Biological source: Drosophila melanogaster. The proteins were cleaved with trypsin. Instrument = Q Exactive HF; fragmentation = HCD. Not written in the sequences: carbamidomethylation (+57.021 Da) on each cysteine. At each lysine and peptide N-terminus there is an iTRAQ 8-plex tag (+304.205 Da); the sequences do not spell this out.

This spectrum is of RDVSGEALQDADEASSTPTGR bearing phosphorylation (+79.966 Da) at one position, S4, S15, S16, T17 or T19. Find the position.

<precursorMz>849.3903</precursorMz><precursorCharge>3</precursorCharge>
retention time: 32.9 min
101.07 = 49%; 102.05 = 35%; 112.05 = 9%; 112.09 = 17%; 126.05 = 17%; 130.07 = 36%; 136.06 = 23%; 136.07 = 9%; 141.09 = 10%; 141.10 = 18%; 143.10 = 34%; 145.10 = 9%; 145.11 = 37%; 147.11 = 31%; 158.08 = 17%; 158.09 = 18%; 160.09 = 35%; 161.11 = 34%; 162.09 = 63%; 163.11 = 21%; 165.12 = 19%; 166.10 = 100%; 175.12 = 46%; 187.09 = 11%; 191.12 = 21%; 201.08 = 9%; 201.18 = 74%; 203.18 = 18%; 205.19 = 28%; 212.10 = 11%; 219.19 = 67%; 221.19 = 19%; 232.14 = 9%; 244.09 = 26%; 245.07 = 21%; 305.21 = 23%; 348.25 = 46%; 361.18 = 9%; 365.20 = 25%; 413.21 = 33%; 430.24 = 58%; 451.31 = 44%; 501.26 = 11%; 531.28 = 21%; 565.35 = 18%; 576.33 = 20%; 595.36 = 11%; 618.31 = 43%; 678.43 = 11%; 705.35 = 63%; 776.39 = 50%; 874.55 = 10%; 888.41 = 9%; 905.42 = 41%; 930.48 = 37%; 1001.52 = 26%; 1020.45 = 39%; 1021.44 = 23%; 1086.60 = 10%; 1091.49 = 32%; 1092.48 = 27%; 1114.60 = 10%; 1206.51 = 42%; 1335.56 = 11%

The modification is on S4: RDVS(ph)GEALQDADEASSTPTGR. S4 accounts for y7 at 705.35, y8 at 776.39 and y12 at 1206.51, which S15 cannot do. A modification at S4 accounts for y6 at 618.31, y7 at 705.35 and y8 at 776.39, whereas one at S16 does not. S4 accounts for y6 at 618.31, y7 at 705.35 and y8 at 776.39, which T17 cannot do.

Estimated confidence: 0.99
Peak labels:
- imm Q, 101.07
- imm E, 102.05
- imm R-NH3, 112.09
- y1-NH3, 158.09
- y1, 175.12
- y2, 232.14
- y4-NH3, 413.21
- y4, 430.24
- b7-H3PO4^2, 501.26
- y5, 531.28
- y6, 618.31
- y7, 705.35
- y8, 776.39
- y9, 905.42
- b7-H3PO4, 1001.52
- y10, 1020.45
- y11, 1091.49
- b8-H3PO4, 1114.60
- y12, 1206.51